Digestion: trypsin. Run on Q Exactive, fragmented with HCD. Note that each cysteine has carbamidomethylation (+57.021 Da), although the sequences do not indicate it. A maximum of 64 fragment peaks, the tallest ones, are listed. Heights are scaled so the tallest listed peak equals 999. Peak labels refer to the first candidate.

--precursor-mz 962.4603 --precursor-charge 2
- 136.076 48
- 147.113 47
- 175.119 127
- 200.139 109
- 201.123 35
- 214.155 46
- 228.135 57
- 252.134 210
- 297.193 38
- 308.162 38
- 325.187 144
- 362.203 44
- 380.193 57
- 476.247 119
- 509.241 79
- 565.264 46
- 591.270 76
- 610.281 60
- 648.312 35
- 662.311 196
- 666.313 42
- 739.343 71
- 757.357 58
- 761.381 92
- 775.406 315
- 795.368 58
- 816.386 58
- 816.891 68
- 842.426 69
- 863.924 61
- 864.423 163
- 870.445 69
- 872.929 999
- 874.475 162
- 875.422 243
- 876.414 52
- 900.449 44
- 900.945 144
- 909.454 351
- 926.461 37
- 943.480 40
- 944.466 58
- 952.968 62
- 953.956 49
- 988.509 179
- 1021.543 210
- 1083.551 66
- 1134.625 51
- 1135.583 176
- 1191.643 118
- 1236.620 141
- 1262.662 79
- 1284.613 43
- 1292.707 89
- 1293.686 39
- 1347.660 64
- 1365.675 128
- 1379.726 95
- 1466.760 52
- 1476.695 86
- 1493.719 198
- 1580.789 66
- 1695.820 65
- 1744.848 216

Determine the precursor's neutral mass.
That works out to 1922.906 Da: (m/z − 1.00728) × 2.

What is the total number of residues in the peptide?
The peptide is 17 residues long.

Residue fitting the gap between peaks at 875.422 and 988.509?
Gap 113.087: leucine or isoleucine (L/I), residue mass 113.084.

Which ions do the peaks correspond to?
ion	m/z
y(1)+	147.113
y(2)-H2O+	200.139
y(2)-NH3+	201.123
y(4)+	362.203
y(5)+	476.247
y(6)+	591.270
y(7)+	662.311
y(8)+	761.381
y(9)+	875.422
precursor-NH3++	953.956
y(10)+	988.509
y(11)+	1135.583
y(12)+	1236.620
y(13)-H2O+	1347.660
y(13)+	1365.675
y(14)-NH3+	1476.695
y(14)+	1493.719

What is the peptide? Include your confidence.
(ac)-M(ox)IQQETFLNVADNSGAK 99%

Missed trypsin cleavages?
No site was missed.

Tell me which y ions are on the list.
y1, y4, y5, y6, y7, y8, y9, y10, y11, y12, y13 and y14.

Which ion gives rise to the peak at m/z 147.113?
The identity of the m/z 147.113 peak is y(1)+: the last residue (K), charge 1+.